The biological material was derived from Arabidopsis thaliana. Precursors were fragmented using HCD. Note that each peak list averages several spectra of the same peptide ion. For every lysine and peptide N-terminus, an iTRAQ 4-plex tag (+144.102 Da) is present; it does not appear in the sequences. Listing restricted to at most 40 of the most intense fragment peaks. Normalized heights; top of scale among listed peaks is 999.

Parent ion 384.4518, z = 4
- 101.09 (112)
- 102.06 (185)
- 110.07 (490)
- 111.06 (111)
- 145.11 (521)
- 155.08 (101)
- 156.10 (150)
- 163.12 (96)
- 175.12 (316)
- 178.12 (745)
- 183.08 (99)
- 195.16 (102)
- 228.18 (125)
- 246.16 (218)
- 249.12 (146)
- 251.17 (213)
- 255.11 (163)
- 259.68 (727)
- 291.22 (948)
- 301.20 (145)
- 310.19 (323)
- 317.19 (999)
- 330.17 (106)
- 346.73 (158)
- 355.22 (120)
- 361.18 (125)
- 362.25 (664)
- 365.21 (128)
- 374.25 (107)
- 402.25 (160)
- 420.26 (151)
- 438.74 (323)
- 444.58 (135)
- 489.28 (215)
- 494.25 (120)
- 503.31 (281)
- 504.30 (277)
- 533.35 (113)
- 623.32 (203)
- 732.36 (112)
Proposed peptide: THFEAGDDRAK (0.99)
Mods: only the fixed ones
Elemental formula: C60[13C]6H103N19[15N]2O21
Monoisotopic mass: 1533.7779 Da
Explained intensity: 55%
Cleavages seen: 6 of 10
Protein match: Photosystem I reaction center subunit V, chloroplastic (PSAG, Q9S7N7)
Species: Arabidopsis thaliana
Peaks accounted for: 102.06 is imm E, 110.07 is imm H, 145.11 is cleaved tag, 246.16 is b1, 251.17 is y3-NH3(2+), 259.68 is y3(2+), 291.22 is y1, 317.19 is y4(2+), 330.17 is b4(2+), 355.22 is a2, 362.25 is y2, 365.21 is b2-H2O, 438.74 is y7(2+), 494.25 is y8-H2O(2+)